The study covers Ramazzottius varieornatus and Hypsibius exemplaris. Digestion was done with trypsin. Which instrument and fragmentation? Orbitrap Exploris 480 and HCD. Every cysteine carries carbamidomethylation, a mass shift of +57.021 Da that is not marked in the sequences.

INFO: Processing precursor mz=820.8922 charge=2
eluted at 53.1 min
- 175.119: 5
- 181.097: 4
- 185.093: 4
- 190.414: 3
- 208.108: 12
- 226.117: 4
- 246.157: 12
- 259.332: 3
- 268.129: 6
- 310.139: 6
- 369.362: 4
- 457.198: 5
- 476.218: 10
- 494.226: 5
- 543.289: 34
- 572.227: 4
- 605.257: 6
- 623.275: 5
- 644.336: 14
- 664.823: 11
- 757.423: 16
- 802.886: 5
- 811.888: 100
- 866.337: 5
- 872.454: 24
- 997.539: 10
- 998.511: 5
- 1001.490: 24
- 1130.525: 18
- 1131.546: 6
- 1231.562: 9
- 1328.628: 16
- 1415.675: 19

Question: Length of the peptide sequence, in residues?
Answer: Length: 15 residues.

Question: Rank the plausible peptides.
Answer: QPSPTEEDLTPAEAR
Chance of being right: 0.99

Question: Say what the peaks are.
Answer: {"175.12": "y(1)", "246.16": "y(2)", "543.29": "y(5)", "644.34": "y(6)", "757.42": "y(7)", "872.45": "y(8)", "1001.49": "y(9)", "1130.53": "y(10)", "1231.56": "y(11)", "1328.63": "y(12)", "664.82": "y(12) 2+", "1415.68": "y(13)", "226.12": "b(2)", "208.11": "b(2)-H2O", "494.23": "b(5)-NH3", "623.28": "b(6)-NH3", "866.34": "b(8)-H2O", "811.89": "prec-H2O 2+", "185.09": "int PS"}

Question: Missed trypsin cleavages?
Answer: There are none.

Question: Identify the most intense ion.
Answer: m/z 811.888: prec-H2O 2+, the whole peptide after loss of water.